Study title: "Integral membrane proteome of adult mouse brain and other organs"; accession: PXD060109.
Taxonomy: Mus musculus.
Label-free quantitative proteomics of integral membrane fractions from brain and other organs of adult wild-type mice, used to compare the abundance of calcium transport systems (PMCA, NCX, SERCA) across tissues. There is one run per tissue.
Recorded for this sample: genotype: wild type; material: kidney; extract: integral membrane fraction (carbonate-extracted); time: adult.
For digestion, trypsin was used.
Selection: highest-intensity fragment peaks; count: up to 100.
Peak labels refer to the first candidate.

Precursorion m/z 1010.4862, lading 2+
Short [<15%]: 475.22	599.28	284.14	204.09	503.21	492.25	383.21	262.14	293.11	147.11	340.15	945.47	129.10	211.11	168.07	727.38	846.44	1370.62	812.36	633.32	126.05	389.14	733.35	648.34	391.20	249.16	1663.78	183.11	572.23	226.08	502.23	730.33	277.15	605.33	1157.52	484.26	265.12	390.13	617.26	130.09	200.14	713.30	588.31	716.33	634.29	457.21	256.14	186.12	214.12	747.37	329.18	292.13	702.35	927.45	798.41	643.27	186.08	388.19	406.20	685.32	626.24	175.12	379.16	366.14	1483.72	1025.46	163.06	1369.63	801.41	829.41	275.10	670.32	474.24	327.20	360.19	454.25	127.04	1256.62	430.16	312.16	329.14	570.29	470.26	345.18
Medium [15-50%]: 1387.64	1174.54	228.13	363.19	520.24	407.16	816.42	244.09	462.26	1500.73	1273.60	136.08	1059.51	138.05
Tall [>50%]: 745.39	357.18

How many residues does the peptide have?
A total of 17 residues.

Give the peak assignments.
y1 147.11, y2 262.14, y3 363.19, y4 462.26, y5 648.34, y6 745.39, y7 816.42, y8 945.47, y9 1059.51, y10 1174.54, y11 1273.60, y12 1387.64, y13 1500.73, y14 1663.78, b2 228.13, b3 357.18, b4 520.24, b5 633.32, b6 747.37, b7 846.44, y1-H2O 129.10, y1-NH3 130.09, y3-H2O 345.18, y6-H2O 727.38, y7-H2O 798.41, y8-H2O 927.45, y10-NH3 1157.52, y12-H2O 1369.63, y12-NH3 1370.62, y12-H2O++ 685.32, b2-NH3 211.11, b3-NH3 340.15, b4-H2O 502.23, b4-NH3 503.21, b6-NH3 730.33, b7-NH3 829.41, a2 200.14, a3 329.18, a4 492.25, a5 605.33, int NV-CO 186.12, int NV 214.12, int NE-H2O 226.08, int NE 244.09, int YI-CO 249.16, int PW-CO 256.14, int EY-CO 265.12, int EY-H2O 275.10, int YI 277.15, int PW 284.14, int EY 293.11, int INV 327.20, int NVD 329.14, int PWV 383.21, int EYI-H2O 388.19, int NEY-H2O 389.14, int YIN 391.20, int EYI 406.20, int NEY 407.16, int DNEA 430.16, int APWV 454.25, int PWVTD 599.28, immonium Y 136.08

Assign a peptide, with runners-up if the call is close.
INEYINVDNEAPWVTDK
How sure: secure

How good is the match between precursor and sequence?
The theoretical m/z is 1010.4865, which gives an error of -0.3 ppm.